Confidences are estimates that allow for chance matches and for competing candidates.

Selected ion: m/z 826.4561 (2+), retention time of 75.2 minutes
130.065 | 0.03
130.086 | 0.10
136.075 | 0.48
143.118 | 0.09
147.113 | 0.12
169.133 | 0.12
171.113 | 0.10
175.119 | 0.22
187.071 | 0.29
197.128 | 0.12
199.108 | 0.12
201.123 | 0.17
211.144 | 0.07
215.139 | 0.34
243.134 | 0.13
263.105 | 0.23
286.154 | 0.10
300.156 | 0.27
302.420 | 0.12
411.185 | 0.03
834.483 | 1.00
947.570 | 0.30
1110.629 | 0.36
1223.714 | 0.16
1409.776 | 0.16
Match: EIGELYLPKFSISR, probability 0.99
Mods: none
Molecular formula: C77H122N18O22
Monoisotopic mass: 1650.8981 Da
Precursor error: -0.3 ppm
Intensity explained: 80%
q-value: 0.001
Neutral mass: 1650.898 Da
Marked peaks: 136.075 = imm. Y, 143.118 = internal-IG-28, 171.113 = internal-IG, 175.119 = y1, 187.071 = internal-GE, 201.123 = internal-SI, 211.144 = internal-LP, 215.139 = a2, 243.134 = b2, 300.156 = b3, 411.185 = b4-18, 834.483 = y7, 947.570 = y8, 1110.629 = y9, 1223.714 = y10, 1409.776 = y12

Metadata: Source organism: Homo sapiens. Recorded for this sample: material: archaeological dental calculus. Proteins were subjected to digestion with trypsin. Acquisition instrument: Q Exactive.